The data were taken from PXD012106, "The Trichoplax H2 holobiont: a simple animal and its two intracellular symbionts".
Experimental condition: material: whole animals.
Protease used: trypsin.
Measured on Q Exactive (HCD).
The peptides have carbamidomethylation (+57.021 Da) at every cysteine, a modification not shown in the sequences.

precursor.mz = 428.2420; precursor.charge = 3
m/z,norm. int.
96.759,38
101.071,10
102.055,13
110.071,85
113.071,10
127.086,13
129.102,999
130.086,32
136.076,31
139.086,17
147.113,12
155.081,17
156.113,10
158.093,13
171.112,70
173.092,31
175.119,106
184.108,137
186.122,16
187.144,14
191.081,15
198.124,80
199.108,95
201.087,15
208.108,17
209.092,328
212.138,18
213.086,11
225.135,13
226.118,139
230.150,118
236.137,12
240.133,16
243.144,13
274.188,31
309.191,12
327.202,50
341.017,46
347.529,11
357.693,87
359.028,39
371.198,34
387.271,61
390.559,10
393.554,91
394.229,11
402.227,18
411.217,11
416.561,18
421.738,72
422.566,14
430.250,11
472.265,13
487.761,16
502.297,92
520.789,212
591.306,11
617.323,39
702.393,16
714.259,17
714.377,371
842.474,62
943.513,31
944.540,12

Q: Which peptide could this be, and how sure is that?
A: NKPTKPDDLVR
Confidence: 99%

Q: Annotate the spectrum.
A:
b2-H2O++: 113.071
y1-NH3: 158.093
y1: 175.119
b2-H2O: 225.135
b2-NH3: 226.118
b2: 243.144
y2: 274.188
int(KPT-H2O): 309.191
int(KPT): 327.202
y9+++: 347.529
y6++: 357.693
y3: 387.271
y7++: 421.738
precursor-NH3+++: 422.566
y8++: 472.265
y4: 502.297
y9++: 520.789
y5: 617.323
y6: 714.377
y7: 842.474
y8: 943.513